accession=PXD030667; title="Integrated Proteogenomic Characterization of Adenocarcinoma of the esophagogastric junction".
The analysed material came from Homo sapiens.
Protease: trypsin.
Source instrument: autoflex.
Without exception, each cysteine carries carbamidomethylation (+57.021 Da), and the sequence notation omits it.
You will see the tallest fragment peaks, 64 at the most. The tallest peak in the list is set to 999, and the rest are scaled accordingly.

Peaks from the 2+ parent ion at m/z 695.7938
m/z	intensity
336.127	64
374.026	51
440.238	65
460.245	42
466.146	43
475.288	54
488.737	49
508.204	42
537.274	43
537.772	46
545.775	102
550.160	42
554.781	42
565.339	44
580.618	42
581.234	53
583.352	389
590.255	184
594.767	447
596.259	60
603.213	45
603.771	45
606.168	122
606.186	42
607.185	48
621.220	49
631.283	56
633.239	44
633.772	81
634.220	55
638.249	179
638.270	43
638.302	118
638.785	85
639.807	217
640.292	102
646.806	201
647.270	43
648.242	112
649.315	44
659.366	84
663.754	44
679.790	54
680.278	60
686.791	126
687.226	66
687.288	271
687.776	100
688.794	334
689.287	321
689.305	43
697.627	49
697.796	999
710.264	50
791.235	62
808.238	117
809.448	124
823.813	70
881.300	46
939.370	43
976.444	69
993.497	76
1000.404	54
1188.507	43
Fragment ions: 583.352 (y5) | 809.448 (y7) | 976.444 (y8) | 594.767 (y10²⁺) | 808.238 (b7) | 993.497 (y9-H3PO4) | 545.775 (y10-H3PO4²⁺) | 710.264 (b7-H3PO4) | 646.806 (p-H3PO4²⁺) | 686.791 (p-H2O²⁺) | 687.288 (p-NH3²⁺)
Peptide candidates:
#1 DSPDS[Phospho]PEPPNKK, probability 0.85
Monoisotopic mass: 1389.5813 Da | Error: -6.0 ppm | Intensity explained: 28% | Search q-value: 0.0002 | From protein: Integrator complex subunit 13 (INTS13, Q9NVM9) | Residues whose order the peaks leave open: D1-S2, P3-D4, P6-E7, P8-K12